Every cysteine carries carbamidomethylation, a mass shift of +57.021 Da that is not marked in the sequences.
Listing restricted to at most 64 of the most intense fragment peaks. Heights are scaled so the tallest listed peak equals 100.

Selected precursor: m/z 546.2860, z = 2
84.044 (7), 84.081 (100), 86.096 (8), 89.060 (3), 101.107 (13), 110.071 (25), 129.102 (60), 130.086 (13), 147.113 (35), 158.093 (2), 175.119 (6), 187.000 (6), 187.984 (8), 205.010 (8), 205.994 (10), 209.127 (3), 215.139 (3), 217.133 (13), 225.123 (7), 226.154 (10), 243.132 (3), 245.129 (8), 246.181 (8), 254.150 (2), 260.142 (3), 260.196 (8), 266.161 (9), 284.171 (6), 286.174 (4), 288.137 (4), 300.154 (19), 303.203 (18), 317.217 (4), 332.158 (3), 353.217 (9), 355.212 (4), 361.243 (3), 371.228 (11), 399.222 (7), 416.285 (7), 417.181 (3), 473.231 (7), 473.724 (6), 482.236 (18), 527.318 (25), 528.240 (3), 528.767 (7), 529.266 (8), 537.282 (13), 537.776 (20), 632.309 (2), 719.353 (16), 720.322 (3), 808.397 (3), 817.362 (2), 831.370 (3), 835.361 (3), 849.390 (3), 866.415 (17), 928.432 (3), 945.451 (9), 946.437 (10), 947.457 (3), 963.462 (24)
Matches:
* KPFSYANHK (confident)
Modified residues: none
Chemical formula: C51H74N14O13
Precursor mass error: +1.3 ppm
Cleavages seen: 6 of 8
Taxon: Helicobacter pylori
Order taken from the database: Y5-N7
Peak identities:
m/z 84.081: imm. K-NH3
m/z 101.107: a1
m/z 110.071: imm. H
m/z 129.102: y1-H2O
m/z 130.086: y1-NH3
m/z 147.113: y1
m/z 209.127: b2-NH3
m/z 226.154: b2
m/z 266.161: y2-H2O
m/z 284.171: y2
m/z 332.158: internal PFS
m/z 355.212: b3-H2O
m/z 473.231: b8 2+
m/z 473.724: y8-NH3 2+
m/z 482.236: y8 2+
m/z 537.282: prec-H2O 2+
m/z 537.776: prec-NH3 2+
m/z 632.309: y5
m/z 719.353: y6
m/z 808.397: b7
m/z 849.390: y7-NH3
m/z 866.415: y7
m/z 928.432: b8-NH3
m/z 945.451: b8
m/z 946.437: y8-NH3
m/z 963.462: y8

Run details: Conditions of this sample: organism: Helicobacter pylori. The peptides come from proteins digested with trypsin.